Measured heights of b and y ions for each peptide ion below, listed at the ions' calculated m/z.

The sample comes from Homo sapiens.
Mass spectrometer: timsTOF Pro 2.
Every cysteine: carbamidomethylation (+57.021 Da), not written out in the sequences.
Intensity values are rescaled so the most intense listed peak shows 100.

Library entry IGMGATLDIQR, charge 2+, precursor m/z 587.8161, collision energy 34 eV
416.26=10 y3
531.29=91 y4
644.37=19 y5
745.42=76 y6
816.46=49 y7
873.48=100 y8
1004.52=45 y9
1061.54=10 y10

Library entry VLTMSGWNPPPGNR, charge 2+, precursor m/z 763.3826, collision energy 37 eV
213.16=36 b2
289.16=36 y2
314.21=21 b3
346.18=25 y3
443.24=28 y4
532.28=10 b5
540.29=51 y5
637.34=100 y6
751.38=28 y7
775.38=10 b7
889.42=22 b8
937.46=5 y8
994.49=27 y9
1081.52=17 y10
1083.53=26 b10
1212.56=16 y11
1313.61=20 y12

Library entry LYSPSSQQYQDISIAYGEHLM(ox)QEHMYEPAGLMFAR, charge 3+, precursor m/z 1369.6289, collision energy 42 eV
891.42=40 b8
1084.50=52 b19 2+
1278.59=68 b22 2+
1297.57=43 b11
1405.66=34 y24 2+
1463.17=100 y25 2+
1610.77=50 b14
1679.77=35 y14

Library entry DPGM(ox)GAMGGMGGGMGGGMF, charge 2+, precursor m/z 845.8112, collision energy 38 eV
270.11=53 b3
411.17=69 y4
417.14=84 b4
468.19=20 y5
474.17=40 b5
545.20=38 b6
599.23=56 y6
656.25=21 y7
676.24=100 b7
733.26=49 b8
770.30=35 y9
790.29=52 b9
901.34=9 y10
921.33=54 b10
958.36=48 y11
978.35=65 b11
1035.37=53 b12
1092.39=70 b13
1146.42=20 y13
1223.43=9 b14
1280.45=24 b15
1394.50=11 b17

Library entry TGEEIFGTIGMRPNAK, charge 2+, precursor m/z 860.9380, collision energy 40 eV
417.16=67 b4
429.25=67 y4
530.25=37 b5
585.35=77 y5
677.31=31 b6
716.39=100 y6
734.34=86 b7
773.41=36 y7
835.38=43 b8
886.49=70 y8
987.54=46 y9
1005.49=42 b10
1044.56=65 y10
1191.63=65 y11
1292.63=43 b12
1304.71=67 y12

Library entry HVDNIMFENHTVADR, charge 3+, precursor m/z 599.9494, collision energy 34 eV
237.13=14 b2
349.68=65 y6 2+
352.16=28 b3
361.18=43 y3
406.70=38 y7 2+
460.25=54 y4
466.20=22 b4
471.23=38 y8 2+
544.76=33 y9 2+
561.30=94 y5
579.29=28 b5
610.28=48 y10 2+
619.27=10 b10 2+
666.82=37 y11 2+
698.36=31 y6
710.33=60 b6
723.84=21 y12 2+
781.36=40 y13 2+
812.36=25 b14 2+
812.40=100 y7
830.89=44 y14 2+
857.40=52 b7
941.44=69 y8
986.44=46 b8
1088.51=52 y9
1100.48=30 b9
1219.55=37 y10

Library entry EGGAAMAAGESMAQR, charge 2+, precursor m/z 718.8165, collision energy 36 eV
315.13=29 b4
374.21=47 y3
386.17=37 b5
505.26=24 y4
517.21=24 b6
588.24=6 b7
592.29=22 y5
659.28=33 b8
721.33=41 y6
778.35=88 y7
845.35=36 b10
849.39=60 y8
920.43=100 y9
1051.47=44 y10
1122.50=31 y11
1193.54=15 y12
1250.56=30 y13